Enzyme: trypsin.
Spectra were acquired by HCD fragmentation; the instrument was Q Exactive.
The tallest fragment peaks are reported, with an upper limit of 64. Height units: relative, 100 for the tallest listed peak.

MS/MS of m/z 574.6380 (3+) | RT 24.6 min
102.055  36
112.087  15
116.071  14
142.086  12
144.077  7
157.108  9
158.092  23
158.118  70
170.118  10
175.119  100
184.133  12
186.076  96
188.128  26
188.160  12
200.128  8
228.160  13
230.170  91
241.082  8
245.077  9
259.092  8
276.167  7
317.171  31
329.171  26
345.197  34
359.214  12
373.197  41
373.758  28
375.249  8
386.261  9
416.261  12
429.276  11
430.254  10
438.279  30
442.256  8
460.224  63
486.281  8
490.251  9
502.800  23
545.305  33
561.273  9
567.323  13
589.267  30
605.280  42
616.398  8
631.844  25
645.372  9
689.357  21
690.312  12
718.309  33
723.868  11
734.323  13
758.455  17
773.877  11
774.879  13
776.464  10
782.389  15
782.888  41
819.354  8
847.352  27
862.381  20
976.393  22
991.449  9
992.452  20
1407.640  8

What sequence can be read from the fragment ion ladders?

The precursor at m/z 574.6380 with charge 3+ has a neutral mass of 1720.892 Da.

b series, N-terminal residue first, counted from a proton (1.007):
b1 345.197: +344.190 = D with the terminal +229.16
b2 460.224: +115.027 = D
b3 589.267: +129.043 = E
b4 718.309: +129.042 = E
b5 847.352: +129.043 = E
b6 976.393: +129.041 = E
Gap between the last b ion and the whole peptide (MH+, less water): 727.50 = unidentified residues

These steps get as far as (tmt)-DDEEEE[gap 727.50], leaving the gaps open.

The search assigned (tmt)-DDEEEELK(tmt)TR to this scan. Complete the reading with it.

The gap of 727.50 is LK(tmt)TR, calculated 727.491.
Total: 1720.889 Da calculated, 1720.892 Da from the precursor.

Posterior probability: 0.99
Identified fragments:
- 102.055: E immonium
- 112.087: R-NH3 immonium
- 157.108: y1-H2O
- 158.092: y1-NH3
- 175.119: y1
- 230.170: whole tag
- 276.167: y2
- 345.197: b1
- 373.758: y4++
- 429.276: y5-H2O++
- 438.279: y5++
- 460.224: b2
- 502.800: y6++
- 561.273: a3
- 567.323: y7++
- 589.267: b3
- 616.398: y3-NH3
- 631.844: y8++
- 689.357: y9++
- 690.312: a4
- 718.309: b4
- 723.868: b8++
- 819.354: a5
- 847.352: b5
- 976.393: b6